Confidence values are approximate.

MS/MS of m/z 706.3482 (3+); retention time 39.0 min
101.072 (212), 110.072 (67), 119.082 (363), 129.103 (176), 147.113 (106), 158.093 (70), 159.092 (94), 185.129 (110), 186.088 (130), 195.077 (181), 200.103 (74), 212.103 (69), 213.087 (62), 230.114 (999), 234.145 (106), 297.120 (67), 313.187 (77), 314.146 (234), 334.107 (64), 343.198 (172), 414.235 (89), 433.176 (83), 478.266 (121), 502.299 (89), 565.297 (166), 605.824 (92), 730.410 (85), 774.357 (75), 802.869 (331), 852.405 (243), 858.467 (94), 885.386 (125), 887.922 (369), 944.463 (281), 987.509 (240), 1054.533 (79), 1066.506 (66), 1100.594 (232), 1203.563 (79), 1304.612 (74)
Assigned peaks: imm Q at 101.07 | imm H at 110.07 | y1-H2O at 129.10 | y1 at 147.11 | imm W at 159.09 | IA internal at 185.13 | b2-H2O at 212.10 | b2-NH3 at 213.09 | b2 at 230.11 | y2 at 234.15 | QIA internal at 313.19 | b3 at 343.20 | b4 at 414.24 | y4 at 478.27 | y5 at 565.30 | y13 2+ at 774.36 | y14 2+ at 802.87 | y15 2+ at 852.41 | y16 2+ at 887.92 | y17 2+ at 944.46 | y9 at 1066.51 | y10 at 1203.56 | y11 at 1304.61
Proposed peptide: TQIAVGGWTHEEKDSPFSK
Conf.: firm
Alternatives: none
Mods: none; Precursor mass error: +0.1 ppm; Intensity explained: 64%; Backbone bonds with an ion: 12 of 18; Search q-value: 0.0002; Protein match: Acidic mammalian chitinase-like (LOC116305530, A0A6P8IZG9); Protein positions: 92-110

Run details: Species sampled: Actinia fragacea. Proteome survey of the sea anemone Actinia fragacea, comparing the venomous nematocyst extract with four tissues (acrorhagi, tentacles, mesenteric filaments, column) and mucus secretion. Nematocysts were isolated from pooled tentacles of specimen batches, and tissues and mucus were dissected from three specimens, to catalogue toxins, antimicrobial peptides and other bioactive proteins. The sample: extract: SDT buffer protein extract, trypsin digest. Protease: trypsin. MS/MS on Q Exactive HF, fragmentation by HCD.